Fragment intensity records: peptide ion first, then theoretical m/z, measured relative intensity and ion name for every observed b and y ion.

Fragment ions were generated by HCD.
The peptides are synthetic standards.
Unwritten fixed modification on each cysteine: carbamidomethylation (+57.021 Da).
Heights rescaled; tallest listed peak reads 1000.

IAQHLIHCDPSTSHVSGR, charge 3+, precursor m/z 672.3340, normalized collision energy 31
BEGIN PEAKS
185.13(70) [b2+]
313.19(70) [b3+]
319.17(80) [y3+]
418.24(180) [y4+]
450.25(80) [b4+]
464.24(1000) [y9++]
487.26(90) [b8++]
544.77(510) [b9++]
555.30(60) [y5+]
563.33(270) [b5+]
601.76(210) [y11++]
642.33(210) [y6+]
670.29(610) [y12++]
676.41(180) [b6+]
726.84(240) [y13++]
743.38(180) [y7+]
783.38(190) [y14++]
813.47(70) [b7+]
830.41(180) [y8+]
851.91(320) [y15++]
927.46(930) [y9+]
951.46(200) [y17++]
1088.53(480) [b9+]
1202.52(160) [y11+]
END PEAKS

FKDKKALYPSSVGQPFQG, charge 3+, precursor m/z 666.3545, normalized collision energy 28
BEGIN PEAKS
204.10(190) [y2+]
276.17(40) [b2+]
351.17(30) [y3+]
391.20(30) [b3+]
448.22(130) [y4+]
497.79(40) [b8++]
519.29(10) [b4+]
546.32(10) [b9++]
589.83(10) [b10++]
633.35(50) [b11++]
682.88(140) [b12++]
711.39(100) [b13++]
775.42(1000) [b14++]
823.95(40) [b15++]
831.51(30) [b7+]
897.48(200) [b16++]
994.57(70) [b8+]
END PEAKS

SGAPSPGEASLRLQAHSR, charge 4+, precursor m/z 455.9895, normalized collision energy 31
BEGIN PEAKS
145.06(360) [b2+]
175.12(30) [y1+]
216.10(110) [b3+]
262.15(30) [y2+]
356.20(100) [y6++]
356.54(10) [y9+++]
380.22(30) [y10+++]
399.21(30) [y3+]
400.18(10) [b5+]
434.25(20) [y7++]
442.24(10) [y12+++]
470.25(20) [y4+]
474.59(1000) [y13+++]
490.79(50) [y8++]
503.60(110) [y14+++]
534.31(210) [y9++]
535.95(40) [y15+++]
569.83(350) [y10++]
598.31(20) [y5+]
634.35(220) [y11++]
662.86(870) [y12++]
711.39(860) [y6+]
711.87(590) [b15++]
754.90(250) [y14++]
803.43(20) [y15++]
END PEAKS

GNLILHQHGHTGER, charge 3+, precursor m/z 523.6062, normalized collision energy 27
BEGIN PEAKS
172.07(280) [b2+]
175.12(40) [y1+]
285.16(350) [b3+]
300.15(30) [y5++]
328.66(60) [y6++]
361.18(40) [y3+]
397.19(40) [y7++]
398.24(90) [b4+]
461.22(60) [y8++]
462.23(80) [y4+]
485.76(20) [b9++]
511.32(20) [b5+]
529.75(600) [y9++]
554.29(40) [b10++]
586.29(1000) [y10++]
599.29(50) [y5+]
642.83(790) [y11++]
648.38(20) [b6+]
656.31(120) [y6+]
697.85(20) [b13++]
699.37(390) [y12++]
793.37(120) [y7+]
913.50(20) [b8+]
921.43(80) [y8+]
970.52(20) [b9+]
END PEAKS

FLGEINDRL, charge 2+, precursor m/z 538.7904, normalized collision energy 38
BEGIN PEAKS
261.16(90) [b2+]
288.20(180) [y2+]
318.18(40) [b3+]
403.23(30) [y3+]
517.27(170) [y4+]
630.36(230) [y5+]
759.40(70) [y6+]
816.42(1000) [y7+]
929.51(130) [y8+]
END PEAKS

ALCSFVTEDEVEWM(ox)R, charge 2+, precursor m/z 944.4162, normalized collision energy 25
BEGIN PEAKS
175.12(60) [y1+]
185.13(60) [b2+]
322.15(80) [y2+]
345.16(200) [b3+]
432.19(60) [b4+]
508.23(220) [y3+]
579.26(140) [b5+]
637.28(290) [y4+]
678.33(210) [b6+]
736.34(120) [y5+]
779.38(60) [b7+]
852.36(130) [y13++]
865.39(100) [y6+]
908.42(30) [b8+]
980.41(250) [y7+]
1023.45(30) [b9+]
1109.46(290) [y8+]
1152.49(50) [b10+]
1210.50(1000) [y9+]
1251.56(40) [b11+]
1309.57(510) [y10+]
1380.60(40) [b12+]
1456.64(190) [y11+]
1543.67(210) [y12+]
1703.70(40) [y13+]
END PEAKS

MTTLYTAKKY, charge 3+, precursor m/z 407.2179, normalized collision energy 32
BEGIN PEAKS
182.08(270) [y1+]
233.10(160) [b2+]
255.16(40) [y4++]
305.68(80) [y5++]
310.18(830) [y2+]
334.14(30) [b3+]
387.21(250) [y6++]
438.27(450) [y3+]
443.76(210) [y7++]
447.23(20) [b4+]
494.28(180) [y8++]
509.31(400) [y4+]
544.80(70) [y9++]
610.36(930) [y5+]
773.42(1000) [y6+]
886.50(300) [y7+]
987.55(30) [y8+]
END PEAKS

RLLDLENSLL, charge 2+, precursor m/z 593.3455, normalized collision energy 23
BEGIN PEAKS
132.10(150) [y1+]
245.19(180) [y2+]
270.19(10) [b2+]
332.22(30) [y3+]
370.72(30) [b6++]
383.28(40) [b3+]
427.74(110) [b7++]
446.26(30) [y4+]
471.26(730) [b8++]
498.30(40) [b4+]
527.80(130) [b9++]
575.30(20) [y5+]
611.39(90) [b5+]
688.39(10) [y6+]
740.43(220) [b6+]
854.47(210) [b7+]
941.51(1000) [b8+]
1054.59(320) [b9+]
END PEAKS

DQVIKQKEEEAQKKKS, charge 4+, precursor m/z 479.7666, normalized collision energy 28
BEGIN PEAKS
106.05(108) [y1+]
234.14(32) [y2+]
244.09(355) [b2+]
343.16(75) [b3+]
345.22(86) [y6++]
362.24(21) [y3+]
402.22(21) [y10+++]
409.74(21) [y7++]
420.75(21) [b7++]
444.91(21) [y11+++]
456.25(118) [b4+]
474.26(54) [y8++]
487.61(151) [y12+++]
525.30(430) [y13+++]
538.78(75) [y9++]
558.32(1000) [y14+++]
561.64(43) [b14+++]
601.01(21) [y15+++]
602.83(43) [y10++]
604.34(75) [b15+++]
614.31(43) [b10++]
666.86(54) [y11++]
730.91(86) [y12++]
787.45(21) [y13++]
END PEAKS

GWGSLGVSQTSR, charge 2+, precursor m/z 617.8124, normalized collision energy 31
BEGIN PEAKS
175.12(110) [y1+]
244.11(370) [b2+]
262.15(50) [y2+]
301.13(60) [b3+]
363.20(60) [y3+]
388.16(80) [b4+]
491.26(60) [y4+]
501.25(20) [b5+]
558.27(10) [b6+]
578.29(530) [y5+]
677.36(220) [y6+]
734.38(1000) [y7+]
847.46(360) [y8+]
934.50(190) [y9+]
991.52(680) [y10+]
END PEAKS

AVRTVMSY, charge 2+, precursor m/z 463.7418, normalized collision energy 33
BEGIN PEAKS
171.11(30) [b2+]
182.08(1000) [y1+]
269.11(550) [y2+]
327.21(100) [b3+]
373.20(20) [b7++]
400.15(10) [y3+]
428.26(130) [b4+]
527.33(520) [b5+]
658.37(760) [b6+]
745.40(340) [b7+]
756.37(90) [y6+]
END PEAKS

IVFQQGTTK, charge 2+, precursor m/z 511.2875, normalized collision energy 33
BEGIN PEAKS
147.11(80) [y1+]
213.16(320) [b2+]
248.16(70) [y2+]
349.21(60) [y3+]
405.21(50) [y7++]
406.23(240) [y4+]
454.75(10) [y8++]
534.29(300) [y5+]
662.35(190) [y6+]
809.42(1000) [y7+]
908.48(230) [y8+]
END PEAKS

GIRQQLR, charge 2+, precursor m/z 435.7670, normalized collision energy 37
BEGIN PEAKS
171.11(180) [b2+]
175.12(1000) [y1+]
288.20(130) [y2+]
292.17(30) [b5++]
327.21(250) [b3+]
350.71(70) [y5++]
416.26(190) [y3+]
455.27(150) [b4+]
544.32(570) [y4+]
583.33(420) [b5+]
696.42(150) [b6+]
END PEAKS

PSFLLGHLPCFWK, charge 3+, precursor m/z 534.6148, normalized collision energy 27
BEGIN PEAKS
147.11(80) [y1+]
185.09(180) [b2+]
332.16(60) [b3+]
333.19(60) [y2+]
369.18(130) [y5++]
376.71(650) [b7++]
425.72(50) [y6++]
433.25(220) [b8++]
445.24(50) [b4+]
480.26(40) [y3+]
494.25(70) [y7++]
522.76(110) [y8++]
558.33(20) [b5+]
561.79(50) [b10++]
579.30(160) [y9++]
615.35(70) [b6+]
635.33(20) [b11++]
635.84(200) [y10++]
640.29(30) [y4+]
709.38(480) [y11++]
737.34(1000) [y5+]
752.41(260) [b7+]
752.89(790) [y12++]
850.43(180) [y6+]
865.49(40) [b8+]
987.49(40) [y7+]
1044.51(90) [y8+]
1157.59(30) [y9+]
1269.64(20) [b11+]
1270.68(20) [y10+]
END PEAKS